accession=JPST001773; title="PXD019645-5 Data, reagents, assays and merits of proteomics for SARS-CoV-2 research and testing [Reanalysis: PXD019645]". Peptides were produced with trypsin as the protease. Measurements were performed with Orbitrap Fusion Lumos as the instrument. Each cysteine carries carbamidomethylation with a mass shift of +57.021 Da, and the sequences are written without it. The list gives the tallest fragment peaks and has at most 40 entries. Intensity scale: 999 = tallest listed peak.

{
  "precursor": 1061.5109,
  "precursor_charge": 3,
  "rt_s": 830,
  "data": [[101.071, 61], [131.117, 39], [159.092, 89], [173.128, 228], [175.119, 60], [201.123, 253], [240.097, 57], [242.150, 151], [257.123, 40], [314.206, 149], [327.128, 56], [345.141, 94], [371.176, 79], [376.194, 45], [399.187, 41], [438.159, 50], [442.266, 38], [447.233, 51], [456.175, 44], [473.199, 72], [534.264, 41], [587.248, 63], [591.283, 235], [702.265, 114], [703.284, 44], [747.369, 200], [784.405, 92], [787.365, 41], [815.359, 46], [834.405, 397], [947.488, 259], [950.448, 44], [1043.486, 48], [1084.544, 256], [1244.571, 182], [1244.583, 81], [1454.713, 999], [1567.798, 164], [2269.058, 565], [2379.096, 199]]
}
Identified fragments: Q immonium at 101.071; W immonium at 159.092; a2 at 173.128; y1 at 175.119; b2 at 201.123; internal LQ at 242.150; internal QQ at 257.123; b3 at 314.206; internal QSE-H2O at 327.128; internal QSE at 345.141; internal PLC at 371.176; y3 at 376.194; b4 at 442.266; y4 at 447.233; internal QSEQ at 473.199; y5 at 534.264; internal PSWTD at 587.248; y6 at 591.283; y8 at 747.369; y15 2+ at 784.405; y9 at 834.405; y10 at 947.488; y11 at 1084.544; y12 at 1244.583; y14 at 1454.713; y15 at 1567.798; y21 at 2269.058; y22-H2O at 2379.096
ID: SLLQSEQQPSWTDDLPLCHLSGVGSASNR
Assignment confidence: 99%
Chemical formula: C134H212N40O48S; Calculated monoisotopic mass: 3181.5098 Da; Backbone bonds with an ion: 16 of 28; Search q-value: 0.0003; Stretches of unproven order: S1-L2, S5-Q8, P9-D14, P16-L17, G22-V23, S27-N28